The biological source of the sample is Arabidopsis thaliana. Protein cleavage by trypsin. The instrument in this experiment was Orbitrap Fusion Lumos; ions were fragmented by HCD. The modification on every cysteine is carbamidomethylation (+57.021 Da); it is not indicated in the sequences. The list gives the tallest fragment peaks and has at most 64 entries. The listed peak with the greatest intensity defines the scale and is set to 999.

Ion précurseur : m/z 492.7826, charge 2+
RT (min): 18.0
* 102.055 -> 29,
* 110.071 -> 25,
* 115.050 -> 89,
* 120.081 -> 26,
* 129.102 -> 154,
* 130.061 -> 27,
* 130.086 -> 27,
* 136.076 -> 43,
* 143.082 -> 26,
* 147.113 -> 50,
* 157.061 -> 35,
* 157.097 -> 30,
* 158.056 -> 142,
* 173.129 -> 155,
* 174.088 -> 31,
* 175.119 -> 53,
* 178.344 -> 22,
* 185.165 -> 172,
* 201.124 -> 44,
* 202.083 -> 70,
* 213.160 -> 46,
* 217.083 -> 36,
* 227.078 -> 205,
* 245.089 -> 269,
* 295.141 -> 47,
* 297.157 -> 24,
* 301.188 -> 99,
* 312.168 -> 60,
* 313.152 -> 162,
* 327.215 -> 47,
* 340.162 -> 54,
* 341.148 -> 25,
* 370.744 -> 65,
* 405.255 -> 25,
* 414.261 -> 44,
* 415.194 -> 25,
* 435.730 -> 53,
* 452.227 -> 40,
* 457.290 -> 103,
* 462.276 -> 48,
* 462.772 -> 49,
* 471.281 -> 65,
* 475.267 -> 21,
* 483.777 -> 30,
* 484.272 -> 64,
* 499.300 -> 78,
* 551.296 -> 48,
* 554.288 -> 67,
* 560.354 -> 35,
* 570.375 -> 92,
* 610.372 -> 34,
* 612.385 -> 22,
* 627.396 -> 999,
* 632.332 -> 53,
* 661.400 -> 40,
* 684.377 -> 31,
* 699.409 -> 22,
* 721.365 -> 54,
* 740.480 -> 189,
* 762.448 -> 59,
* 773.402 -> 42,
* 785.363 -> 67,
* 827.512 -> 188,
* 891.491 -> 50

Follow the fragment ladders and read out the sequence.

The precursor at m/z 492.7826, charge 2+, has a neutral mass of 983.551 Da.

y series from the C-terminal end, starting value H2O + H+ (19.018):
y1 147.113: +128.095 = K
y3 301.188: +154.075 = possibly G + P (order not shown)
y4 457.290: +156.102 = R
y5 570.375: +113.085 = L/I
y6 627.396: +57.021 = G
y7 740.480: +113.084 = L/I
y8 827.512: +87.032 = S
From the last y ion up to MH+: 157.05 = N with the terminal +43.01

The b series goes from the N-terminus, and its starting value is a proton (1.007):
b1 158.056: +157.049 = N with the terminal +43.01
b2 245.089: +87.033 = S
b4 415.194: +170.105 = possibly A + V, or G + L/I (order not shown)
b6 684.377: +269.183 = possibly L/I + R (order not shown)
From: last b ion; to: whole peptide (MH+ - H2O); difference: 282.17 = a stretch of undetermined residues

So far the sequence reads [+43.0058]-NSLGLR[gap 154.075]K, with masses in place of the unread parts. L stands for leucine or isoleucine, which have the same mass.

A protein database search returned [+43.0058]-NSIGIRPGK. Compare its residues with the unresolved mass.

The gap of 154.075 is PG, calculated 154.074.
Whole peptide: calculated 983.551 Da, measured 983.551.

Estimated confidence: 85%
Ions assigned:
* 129.10 = y(1)-18
* 130.06 = a(1)
* 130.09 = y(1)-17
* 147.11 = y(1)
* 158.06 = b(1)
* 173.13 = int(SI-28)
* 201.12 = int(SI)
* 227.08 = b(2)-18
* 245.09 = b(2)
* 301.19 = y(3)
* 327.22 = int(GIR)
* 340.16 = b(3)-18
* 341.15 = b(3)-17
* 370.74 = y(7)^2+
* 405.26 = y(8)-18^2+
* 414.26 = y(8)^2+
* 415.19 = b(4)
* 457.29 = y(4)
* 483.78 = p-18^2+
* 484.27 = p-17^2+
* 570.38 = y(5)
* 610.37 = y(6)-17
* 627.40 = y(6)
* 684.38 = b(6)
* 740.48 = y(7)
* 827.51 = y(8)